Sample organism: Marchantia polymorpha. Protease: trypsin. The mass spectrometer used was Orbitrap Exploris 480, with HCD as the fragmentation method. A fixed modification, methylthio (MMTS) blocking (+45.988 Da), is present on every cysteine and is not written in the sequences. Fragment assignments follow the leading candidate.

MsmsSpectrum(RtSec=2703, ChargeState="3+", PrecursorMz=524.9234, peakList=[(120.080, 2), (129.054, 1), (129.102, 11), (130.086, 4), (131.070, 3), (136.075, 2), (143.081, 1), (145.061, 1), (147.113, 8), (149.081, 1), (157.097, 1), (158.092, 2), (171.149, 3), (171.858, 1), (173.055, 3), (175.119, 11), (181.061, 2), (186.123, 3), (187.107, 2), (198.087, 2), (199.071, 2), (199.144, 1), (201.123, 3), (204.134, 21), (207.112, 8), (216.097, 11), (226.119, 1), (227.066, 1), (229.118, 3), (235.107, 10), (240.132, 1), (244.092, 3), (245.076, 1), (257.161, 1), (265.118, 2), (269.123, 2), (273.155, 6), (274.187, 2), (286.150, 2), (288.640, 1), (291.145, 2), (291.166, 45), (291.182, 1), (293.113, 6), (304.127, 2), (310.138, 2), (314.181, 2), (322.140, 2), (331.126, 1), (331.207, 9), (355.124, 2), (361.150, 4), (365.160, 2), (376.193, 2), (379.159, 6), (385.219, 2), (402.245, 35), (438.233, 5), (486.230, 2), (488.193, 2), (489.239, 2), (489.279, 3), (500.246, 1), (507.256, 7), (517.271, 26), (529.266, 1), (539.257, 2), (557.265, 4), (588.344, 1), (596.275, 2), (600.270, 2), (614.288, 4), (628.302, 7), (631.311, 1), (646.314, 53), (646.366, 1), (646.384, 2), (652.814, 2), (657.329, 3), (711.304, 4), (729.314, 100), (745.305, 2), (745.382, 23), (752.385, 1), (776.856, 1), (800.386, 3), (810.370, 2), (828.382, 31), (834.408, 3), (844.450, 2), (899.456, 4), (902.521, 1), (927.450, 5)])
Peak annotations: 175.119 y1 +R; 274.187 y2 +V; 331.207 y3 +G; 402.245 y4 +A; 517.271 y5 +D; 646.314 y6 +E; 745.382 y7 +V; 844.450 y8 +V; 286.150 b2 +ER; 486.230 b4 +EA; 557.265 b5 +A; 614.288 b6 +G; 729.314 b7 +D; 365.160 b7++; 828.382 b8 +V; 927.450 b9 +V; 158.092 y1-NH3; 257.161 y2-NH3; 314.181 y3-NH3; 385.219 y4-NH3; 500.246 y5-NH3; 628.302 y6-H2O; 269.123 b2-NH3; 235.107 b4-NH3++; 539.257 b5-H2O; 596.275 b6-H2O; 711.304 b7-H2O; 810.370 b8-H2O; 800.386 a8; 899.456 a9; 129.102 internal-GV-CO; 143.081 internal-AA; 145.061 internal-GD-CO; 157.097 internal-GV; 171.149 internal-VV-CO; 173.055 internal-GD; 199.144 internal-VV; 201.123 internal-VE-CO; 227.066 internal-ED-H2O; 229.118 internal-VE; 244.092 internal-AGD; 245.076 internal-ED
Potential peptides:
#1 EREAAGDVVEDAGVR, very strong, 99%
Modifications: none
Molecular formula: C63H105N21O26
Calculated mass: 1571.7540 Da
Precursor mass error: -3.6 ppm
Intensity explained: 66%
Backbone bonds with an ion: 12 of 14